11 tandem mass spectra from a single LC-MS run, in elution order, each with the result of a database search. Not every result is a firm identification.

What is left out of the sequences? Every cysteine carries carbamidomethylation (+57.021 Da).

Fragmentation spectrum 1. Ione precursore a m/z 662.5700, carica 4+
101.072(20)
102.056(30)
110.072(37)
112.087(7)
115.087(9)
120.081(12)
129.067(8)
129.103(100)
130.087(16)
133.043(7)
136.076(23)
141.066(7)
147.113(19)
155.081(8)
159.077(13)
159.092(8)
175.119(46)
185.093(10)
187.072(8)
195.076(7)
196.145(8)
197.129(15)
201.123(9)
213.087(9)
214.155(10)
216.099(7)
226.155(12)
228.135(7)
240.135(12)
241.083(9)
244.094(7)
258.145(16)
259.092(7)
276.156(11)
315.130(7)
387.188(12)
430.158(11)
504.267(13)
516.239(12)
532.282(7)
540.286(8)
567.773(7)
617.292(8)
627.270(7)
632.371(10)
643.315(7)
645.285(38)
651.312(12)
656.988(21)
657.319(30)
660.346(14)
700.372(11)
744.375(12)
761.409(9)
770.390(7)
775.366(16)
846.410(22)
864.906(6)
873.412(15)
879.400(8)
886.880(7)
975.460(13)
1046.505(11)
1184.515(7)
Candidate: ERTEEPM[Oxidation]ETEPKGAADVEKVEEK (90%)
Modified residues: oxidation on M7
Monoisotopic mass: 2646.2331 Da
Share of listed intensity explained: 38%
Cleavages seen: 8 of 22
Source protein: Chromodomain-helicase-DNA-binding protein 4 (CHD4, Q14839)
Protein positions: 1625-1647
Taxon: Homo sapiens
Assigned peaks:
102.056,a1
112.087,Imm-R-17
129.103,y1-18
130.087,y1-17
147.113,y1
258.145,y2-18
276.156,y2
315.130,int(GAAD)
387.188,y3-18
504.267,y4
516.239,b4
617.292,a5
627.270,b5-18
632.371,y5
645.285,b5
700.372,y13^2
744.375,y6-17
761.409,y6
1184.515,b10-64

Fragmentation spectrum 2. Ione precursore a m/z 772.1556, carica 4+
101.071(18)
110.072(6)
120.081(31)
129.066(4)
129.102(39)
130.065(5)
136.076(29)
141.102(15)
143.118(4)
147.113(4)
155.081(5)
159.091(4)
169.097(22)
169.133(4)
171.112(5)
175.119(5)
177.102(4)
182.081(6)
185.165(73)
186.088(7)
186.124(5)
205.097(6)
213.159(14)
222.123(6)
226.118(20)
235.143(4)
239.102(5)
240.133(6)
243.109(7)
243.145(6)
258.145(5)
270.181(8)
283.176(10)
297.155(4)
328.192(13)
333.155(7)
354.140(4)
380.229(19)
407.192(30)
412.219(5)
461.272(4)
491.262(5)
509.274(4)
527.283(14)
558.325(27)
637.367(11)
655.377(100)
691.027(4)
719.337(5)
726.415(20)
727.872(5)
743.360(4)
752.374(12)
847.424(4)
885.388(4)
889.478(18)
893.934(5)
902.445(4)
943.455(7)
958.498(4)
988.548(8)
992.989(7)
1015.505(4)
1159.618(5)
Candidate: VIGANKNQEEEKSGKWEGLVYAPPGKEK (90%)
Modified residues: none
Monoisotopic mass: 3084.5880 Da
Share of listed intensity explained: 68%
Cleavages seen: 10 of 27
Source protein: Thyroid hormone receptor-associated protein 3 (THRAP3, Q9Y2W1)
Protein positions: 456-483
Taxon: Homo sapiens
Assigned peaks:
101.071,Imm-Q
129.066,int(GA)
129.102,y1-18
136.076,Imm-Y
141.102,int(AP-28)
143.118,int(IG-28)
147.113,y1
155.081,int(PG)
159.091,Imm-W
169.097,int(AP)
171.112,int(IG)
185.165,a2
186.088,int(AN)
186.124,int(GK)
213.159,b2
243.109,int(NQ)
243.145,int(NK)
258.145,y2-18
270.181,b3
283.176,b6-18^2
328.192,y6^2
380.229,int(PPGK)
412.219,int(PGKE)
461.272,y4
509.274,int(PPGKE)
558.325,y5
637.367,y6-18
655.377,y6
726.415,y7
889.478,y8
988.548,y9
992.989,b18^2

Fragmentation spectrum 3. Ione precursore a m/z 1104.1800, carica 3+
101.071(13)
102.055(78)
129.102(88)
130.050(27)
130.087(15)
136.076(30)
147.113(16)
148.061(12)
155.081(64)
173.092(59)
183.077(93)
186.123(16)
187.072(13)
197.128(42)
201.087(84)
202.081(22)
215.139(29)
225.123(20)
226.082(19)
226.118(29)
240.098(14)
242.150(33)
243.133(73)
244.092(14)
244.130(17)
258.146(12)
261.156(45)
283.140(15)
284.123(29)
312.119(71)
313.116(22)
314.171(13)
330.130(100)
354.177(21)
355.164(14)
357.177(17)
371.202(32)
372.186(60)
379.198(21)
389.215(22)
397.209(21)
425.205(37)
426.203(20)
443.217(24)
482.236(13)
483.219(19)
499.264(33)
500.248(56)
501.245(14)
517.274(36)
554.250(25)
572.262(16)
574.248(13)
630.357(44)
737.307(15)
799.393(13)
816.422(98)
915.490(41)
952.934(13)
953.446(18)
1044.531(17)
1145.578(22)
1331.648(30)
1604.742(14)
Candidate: EAELENSGLALYDGKDGTDGETEVGEIQQNK as its M+1 isotope (90%)
Modified residues: none
Monoisotopic mass: 3308.5168 Da
Share of listed intensity explained: 78%
Cleavages seen: 15 of 30
Source protein: Zinc finger CCHC domain-containing protein 8 (ZCCHC8, Q6NZY4)
Protein positions: 325-355
Taxon: Homo sapiens
Assigned peaks:
101.071,Imm-Q
102.055,a1
129.102,y1-18
130.087,y1-17
136.076,Imm-Y
147.113,y1
173.092,a2
183.077,b2-18
186.123,int(GK)
187.072,int(GE)
201.087,b2
202.081,int(NS)
215.139,int(EL-28)
225.123,int(EL-18)
226.082,int(EN-18)
242.150,int(IQ)
243.133,int(EL)
244.092,int(EN)
244.130,y2-17
258.146,int(SGL)
261.156,y2
312.119,b3-18
314.171,int(AEL)
330.130,b3
357.177,int(LEN)
371.202,y6-18^2
372.186,y3-17
389.215,y3
425.205,b4-18
443.217,b4
499.264,y4-18
500.248,y4-17
517.274,y4
554.250,b5-18
572.262,b5
630.357,y5
799.393,y7-17
816.422,y7
915.490,y8
1044.531,y9
1145.578,y10
1331.648,y12
1604.742,y15

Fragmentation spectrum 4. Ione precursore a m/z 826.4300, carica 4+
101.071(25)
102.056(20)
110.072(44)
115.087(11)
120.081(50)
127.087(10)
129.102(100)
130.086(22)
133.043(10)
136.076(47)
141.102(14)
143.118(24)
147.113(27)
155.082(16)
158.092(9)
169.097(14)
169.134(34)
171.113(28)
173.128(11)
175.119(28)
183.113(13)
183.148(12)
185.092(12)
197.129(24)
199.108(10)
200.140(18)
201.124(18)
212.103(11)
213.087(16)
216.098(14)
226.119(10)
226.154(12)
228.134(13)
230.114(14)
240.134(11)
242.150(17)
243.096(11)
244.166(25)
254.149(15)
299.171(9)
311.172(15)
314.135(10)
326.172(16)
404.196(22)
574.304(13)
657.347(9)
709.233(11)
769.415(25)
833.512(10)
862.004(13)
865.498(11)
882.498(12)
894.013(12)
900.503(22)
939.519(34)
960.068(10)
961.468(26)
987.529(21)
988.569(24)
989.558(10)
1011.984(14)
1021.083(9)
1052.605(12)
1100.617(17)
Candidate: KVSEPVEIGIQVTPDEDDHLLSPTKGICPK as its M+1 isotope (90%)
Modified residues: only the fixed ones
Monoisotopic mass: 3300.6912 Da
Share of listed intensity explained: 45%
Cleavages seen: 13 of 29
Source protein: B-cell lymphoma/leukemia 11B (BCL11B, Q9C0K0)
Protein positions: 108-137
Taxon: Homo sapiens
Assigned peaks:
101.071,Imm-Q
102.056,Imm-E
110.072,Imm-H
129.102,y1-18
130.086,y1-17
133.043,Imm-C(cam)
147.113,y1
226.154,y2-18
244.166,y2
299.171,int(GIQ)
314.135,int(SEP)
326.172,int(EPV)
404.196,y3
574.304,y5
769.415,b7
882.498,b8
900.503,y8
939.519,b9
961.468,y17^2
987.529,y9
1011.984,y18^2
1052.605,b10
1100.617,y10

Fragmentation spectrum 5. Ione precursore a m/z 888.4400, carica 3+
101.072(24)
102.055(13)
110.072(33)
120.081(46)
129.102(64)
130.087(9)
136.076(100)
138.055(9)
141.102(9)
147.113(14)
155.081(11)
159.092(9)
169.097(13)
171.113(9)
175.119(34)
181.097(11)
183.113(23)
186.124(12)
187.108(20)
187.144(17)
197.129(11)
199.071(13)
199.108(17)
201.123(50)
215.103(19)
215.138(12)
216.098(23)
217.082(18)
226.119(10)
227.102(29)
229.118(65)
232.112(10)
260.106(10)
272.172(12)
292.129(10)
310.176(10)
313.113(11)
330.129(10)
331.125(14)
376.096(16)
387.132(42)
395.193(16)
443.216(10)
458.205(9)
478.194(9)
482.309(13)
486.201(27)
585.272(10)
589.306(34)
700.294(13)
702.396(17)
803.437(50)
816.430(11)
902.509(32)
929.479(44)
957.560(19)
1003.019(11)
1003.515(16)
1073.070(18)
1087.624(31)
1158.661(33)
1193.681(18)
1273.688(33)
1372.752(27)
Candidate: IDVDTN[Deamidated]FPECVVDAGKVTLGTQQR (80%) / IDVDTNFPECVVDAGKVTLGTQQR as its M+1 isotope (20%)
Source protein: Schlafen family member 5 (SLFN5, Q08AF3)
Protein positions: 5-28
Taxon: Homo sapiens
Assigned peaks (first sequence):
101.072,Imm-Q
102.055,Imm-E
120.081,Imm-F
175.119,y1
201.123,a2
229.118,b2
310.176,b3-18
330.129,int(DVD)
387.132,int(PEC)
443.216,b4
486.201,int(PECV)
585.272,int(PECVV)
589.306,y5
700.294,int(PECVVD)
702.396,y6
803.437,y7
816.430,y15^2
902.509,y8
929.479,y17^2
1003.019,y18^2
1003.515,y18^2 isotope
1087.624,y10
1158.661,y11
1273.688,y12
1372.752,y13

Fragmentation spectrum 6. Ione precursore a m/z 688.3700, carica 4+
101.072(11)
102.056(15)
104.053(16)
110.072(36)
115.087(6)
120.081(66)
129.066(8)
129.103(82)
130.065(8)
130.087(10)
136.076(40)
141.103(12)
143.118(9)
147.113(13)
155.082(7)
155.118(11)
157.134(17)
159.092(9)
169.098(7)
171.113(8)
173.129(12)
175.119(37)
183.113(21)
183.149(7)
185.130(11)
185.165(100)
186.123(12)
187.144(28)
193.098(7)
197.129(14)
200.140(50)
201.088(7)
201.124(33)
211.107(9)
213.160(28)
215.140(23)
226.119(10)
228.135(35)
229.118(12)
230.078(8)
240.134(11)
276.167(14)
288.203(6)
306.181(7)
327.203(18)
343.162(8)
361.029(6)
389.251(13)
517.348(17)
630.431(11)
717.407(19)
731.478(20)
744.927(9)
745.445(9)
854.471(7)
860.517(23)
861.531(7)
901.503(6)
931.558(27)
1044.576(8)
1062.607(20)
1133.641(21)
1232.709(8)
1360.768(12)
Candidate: VINLNDNTFTEKGAVAMAETLKTLR as its M+1 isotope (90%)
Modified residues: none
Monoisotopic mass: 2748.4480 Da
Share of listed intensity explained: 60%
Cleavages seen: 15 of 24
Source protein: Ran GTPase-activating protein 1 (RANGAP1, P46060)
Protein positions: 240-264
Taxon: Homo sapiens
Assigned peaks:
101.072,int(GA-28)
102.056,Imm-E
104.053,Imm-M
120.081,Imm-F
129.066,int(GA)
143.118,int(AV-28)
171.113,int(AV)
175.119,y1
185.165,a2
186.123,y3-18^2
187.144,int(TL-28)
197.129,int(TL-18)
200.140,int(IN-28)
201.088,int(AE)
213.160,b2
215.140,int(TL)
228.135,int(IN)
230.078,int(ND)
288.203,y2
327.203,b3
343.162,int(LND)
389.251,y3
517.348,y4
630.431,y5
731.478,y6
744.927,y14^2
860.517,y7
931.558,y8
1044.576,y9-18
1062.607,y9
1133.641,y10
1232.709,y11
1360.768,y13

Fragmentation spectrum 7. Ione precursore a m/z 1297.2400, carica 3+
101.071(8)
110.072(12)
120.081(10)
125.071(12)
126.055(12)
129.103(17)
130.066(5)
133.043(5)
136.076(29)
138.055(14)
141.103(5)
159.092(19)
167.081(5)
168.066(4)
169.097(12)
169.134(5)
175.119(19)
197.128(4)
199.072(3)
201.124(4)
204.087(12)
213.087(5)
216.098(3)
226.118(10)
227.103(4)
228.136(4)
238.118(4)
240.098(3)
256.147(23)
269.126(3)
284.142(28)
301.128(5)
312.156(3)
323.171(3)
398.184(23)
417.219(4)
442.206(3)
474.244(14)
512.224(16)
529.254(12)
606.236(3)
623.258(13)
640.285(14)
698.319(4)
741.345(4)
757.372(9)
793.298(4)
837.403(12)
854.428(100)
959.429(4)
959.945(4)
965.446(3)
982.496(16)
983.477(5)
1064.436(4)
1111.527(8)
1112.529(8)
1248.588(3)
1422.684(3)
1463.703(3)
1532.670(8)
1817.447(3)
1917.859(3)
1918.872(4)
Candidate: DAPWNNQPDAAWNSQFEGPWNSQHEQPPWGGGQR as its M+1 isotope (45%) / DAPWNNQPDAAWNSQFEGPWN[Deamidated]SQHEQPPWGGGQR (10%) / DAPWNNQPDAAWN[Deamidated]SQFEGPWNSQHEQPPWGGGQR (10%) / DAPWNNQPDAAWNSQFEGPWNSQ[Deamidated]HEQPPWGGGQR (10%) / something unlisted (25%)
Assigned peaks (first sequence):
101.071,Imm-Q
110.072,Imm-H
120.081,Imm-F
159.092,Imm-W
175.119,y1
301.128,int(WGG)
323.171,int(QPP)
398.184,int(PWN)
417.219,y4
474.244,y5
512.224,int(PWNN)
640.285,int(PWNNQ)
757.372,y7
837.403,y8-17
854.428,y8
959.429,y17^2
965.446,y9-17
982.496,y9
1111.527,y10
1112.529,y10 isotope
1248.588,y11
1463.703,y13
1917.859,y17
1918.872,y17 isotope

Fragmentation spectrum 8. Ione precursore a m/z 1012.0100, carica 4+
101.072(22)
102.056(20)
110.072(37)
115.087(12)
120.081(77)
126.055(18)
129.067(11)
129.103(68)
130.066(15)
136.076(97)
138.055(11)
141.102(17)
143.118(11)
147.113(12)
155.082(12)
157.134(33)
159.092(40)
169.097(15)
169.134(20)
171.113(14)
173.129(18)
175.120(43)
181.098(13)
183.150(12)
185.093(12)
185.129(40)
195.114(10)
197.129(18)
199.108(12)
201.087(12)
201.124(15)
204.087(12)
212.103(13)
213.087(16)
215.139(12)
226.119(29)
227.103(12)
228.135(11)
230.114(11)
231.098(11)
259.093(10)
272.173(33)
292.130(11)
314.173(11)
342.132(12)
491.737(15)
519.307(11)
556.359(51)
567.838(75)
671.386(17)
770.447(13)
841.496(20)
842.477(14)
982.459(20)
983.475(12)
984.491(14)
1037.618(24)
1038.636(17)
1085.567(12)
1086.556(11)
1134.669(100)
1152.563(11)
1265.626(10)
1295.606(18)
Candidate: LAEPQLREENDLGLFGYWQTEEYQPPVAVDGKVPR as its M+1 isotope (90%)
Modified residues: none
Monoisotopic mass: 4043.0065 Da
Share of listed intensity explained: 65%
Cleavages seen: 10 of 34
Source protein: DNA repair protein complementing XP-C cells (XPC, Q01831)
Protein positions: 719-753
Taxon: Homo sapiens
Assigned peaks:
101.072,Imm-Q
102.056,Imm-E
120.081,Imm-F
136.076,Imm-Y
143.118,int(LG-28)
157.134,a2
159.092,Imm-W
169.134,int(PV-28)
171.113,int(LG)
175.120,y1
185.129,b2
195.114,int(PP)
197.129,int(PV)
199.108,int(EP-28)
201.087,int(AE)
212.103,int(QT-18)
213.087,int(TE-18)
226.119,int(PQ)
227.103,int(EP)
230.114,int(QT)
231.098,int(TE)
259.093,int(EE)
272.173,y2
292.130,int(YQ)
314.173,b3
519.307,y10^2
556.359,y5
567.838,y11^2
671.386,y6
770.447,y7
841.496,y8
1037.618,y10
1134.669,y11

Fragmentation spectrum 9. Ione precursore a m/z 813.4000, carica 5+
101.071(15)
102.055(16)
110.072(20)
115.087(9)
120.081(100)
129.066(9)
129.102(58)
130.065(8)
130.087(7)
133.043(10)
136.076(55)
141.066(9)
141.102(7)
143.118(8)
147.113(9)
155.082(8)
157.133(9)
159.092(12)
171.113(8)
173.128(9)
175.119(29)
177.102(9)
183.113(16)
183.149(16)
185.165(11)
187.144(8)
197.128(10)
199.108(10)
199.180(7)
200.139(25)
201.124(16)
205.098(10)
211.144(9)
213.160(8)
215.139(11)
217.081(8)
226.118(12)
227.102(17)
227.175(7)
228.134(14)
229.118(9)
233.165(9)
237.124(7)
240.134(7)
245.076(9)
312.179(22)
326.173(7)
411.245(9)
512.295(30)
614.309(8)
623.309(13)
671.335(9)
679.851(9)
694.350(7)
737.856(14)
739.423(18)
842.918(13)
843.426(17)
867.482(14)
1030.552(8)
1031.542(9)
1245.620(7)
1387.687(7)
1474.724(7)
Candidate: QVFAENKDEIALVLFGTDGTDN[Deamidated]PLSGGDQYQNITVHR (80%) / QVFAENKDEIALVLFGTDGTDNPLSGGDQYQNITVHR as its M+1 isotope (5%)
Source protein: X-ray repair cross-complementing protein 5 (XRCC5, P13010)
Protein positions: 45-81
Taxon: Homo sapiens
Assigned peaks (first sequence):
101.071,a1
102.055,Imm-E
110.072,Imm-H
120.081,Imm-F
136.076,Imm-Y
173.128,int(LS-28)
175.119,y1
177.102,int(FG-28)
183.113,int(LS-18)
183.149,int(PL-28)
185.165,int(LV-28)
187.144,int(IT-28)
197.128,int(IT-18)
200.139,a2
201.124,int(LS)
205.098,int(FG)
211.144,int(PL)
213.160,int(LV)
215.139,int(IT)
217.081,int(TD)
228.134,b2
245.076,int(DE)
312.179,y2
326.173,int(N[Deamidated]PL)
411.245,y3
512.295,y4
614.309,b11-18^2
623.309,b11^2
671.335,b12-17^2
679.851,b12^2
694.350,y12^2
737.856,y13^2
739.423,y6
842.918,y15^2
843.426,y15^2 isotope
867.482,y7
1030.552,y8
1245.620,b11
1387.687,y12
1474.724,y13

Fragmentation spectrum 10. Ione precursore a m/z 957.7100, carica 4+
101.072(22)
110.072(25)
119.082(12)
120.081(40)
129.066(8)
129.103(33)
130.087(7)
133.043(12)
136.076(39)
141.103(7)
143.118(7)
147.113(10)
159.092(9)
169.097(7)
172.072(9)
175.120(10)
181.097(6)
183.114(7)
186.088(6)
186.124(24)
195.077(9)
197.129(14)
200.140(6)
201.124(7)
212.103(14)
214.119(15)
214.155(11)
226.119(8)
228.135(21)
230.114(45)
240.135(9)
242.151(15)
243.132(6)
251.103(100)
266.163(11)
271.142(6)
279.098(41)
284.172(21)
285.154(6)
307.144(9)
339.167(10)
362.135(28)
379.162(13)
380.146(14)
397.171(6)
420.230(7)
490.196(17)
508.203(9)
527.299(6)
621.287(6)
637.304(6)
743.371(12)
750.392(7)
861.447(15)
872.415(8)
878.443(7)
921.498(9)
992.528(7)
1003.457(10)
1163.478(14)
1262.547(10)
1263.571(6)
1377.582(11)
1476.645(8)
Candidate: DYTQINVGNLELSANHN[Deamidated]ILQIVDVCMESEKDHK (20%) / DYTQINVGN[Deamidated]LELSANHNILQIVDVCMESEKDHK (20%) / DYTQINVGNLELSAN[Deamidated]HNILQIVDVCMESEKDHK (20%) / DYTQIN[Deamidated]VGNLELSANHNILQIVDVCMESEKDHK (15%) / something unlisted (25%)
Assigned peaks (first sequence):
101.072,Imm-Q
110.072,Imm-H
129.103,y1-18
130.087,y1-17
133.043,Imm-C(cam)
136.076,Imm-Y
147.113,y1
172.072,int(GN)
183.114,int(LS-18)
186.088,int(AN)
186.124,int(NV-28)
200.140,int(IN-28)
201.124,int(LS)
212.103,int(TQ-18)
214.119,int(NV)
214.155,int(QI-28)
228.135,int(IN)
230.114,int(TQ)
242.151,int(QI)
243.132,int(LE)
251.103,a2
266.163,y2-18
271.142,int(NVG)
279.098,b2
284.172,y2
285.154,int(GNL)
362.135,b3-18
380.146,b3
490.196,b4-18
508.203,b4
527.299,y4
621.287,b5
743.371,y6
872.415,y7
1003.457,y8
1163.478,y9
1262.547,y10
1377.582,y11
1476.645,y12

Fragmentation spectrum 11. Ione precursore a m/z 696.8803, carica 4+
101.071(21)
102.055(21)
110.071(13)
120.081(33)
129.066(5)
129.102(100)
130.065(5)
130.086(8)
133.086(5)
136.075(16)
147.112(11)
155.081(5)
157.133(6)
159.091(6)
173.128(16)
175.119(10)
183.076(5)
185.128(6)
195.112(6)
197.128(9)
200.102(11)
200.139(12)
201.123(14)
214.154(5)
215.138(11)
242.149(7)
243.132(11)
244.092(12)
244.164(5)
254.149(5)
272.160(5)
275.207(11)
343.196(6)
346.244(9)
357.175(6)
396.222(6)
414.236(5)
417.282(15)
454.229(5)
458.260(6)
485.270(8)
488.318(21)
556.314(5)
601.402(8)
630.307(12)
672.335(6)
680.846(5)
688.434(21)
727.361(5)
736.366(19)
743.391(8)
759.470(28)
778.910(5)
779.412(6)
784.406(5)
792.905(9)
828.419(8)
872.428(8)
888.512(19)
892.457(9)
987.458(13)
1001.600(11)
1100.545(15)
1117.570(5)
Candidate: KSLEGDLEDLKDQIAQLEASLAAAKK (99%)
Modified residues: none
Monoisotopic mass: 2783.4917 Da
Share of listed intensity explained: 62%
Cleavages seen: 20 of 25
Source protein: Lamin-B1 (LMNB1, P20700)
Protein positions: 157-182
Taxon: Homo sapiens
Assigned peaks:
101.071,Imm-Q
102.055,Imm-E
129.102,y1-18
130.086,y1-17
147.112,y1
254.149,int(ASL-18)
272.160,int(ASL)
275.207,y2
343.196,int(ASLA)
346.244,y3
357.175,int(DQI)
417.282,y4
458.260,b4
485.270,int(LKDQ)
488.318,y5
601.402,y6
630.307,b6
672.335,b12^2
688.434,y7
727.361,b13-18^2
736.366,b13^2
743.391,b7
759.470,y8
792.905,b14^2
828.419,b15^2
872.428,b8
888.512,y9
892.457,b16^2
987.458,b9
1001.600,y10
1100.545,b10

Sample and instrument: The sample was taken from Homo sapiens. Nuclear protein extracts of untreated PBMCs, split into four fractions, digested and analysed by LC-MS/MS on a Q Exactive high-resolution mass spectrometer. Experimental condition: material: peripheral blood mononuclear cells; treatment: untreated control; extract: nuclear proteins; method: Q Exactive LC-MS/MS. The protein sample was treated with trypsin for digestion. The experiment used HCD for fragmentation.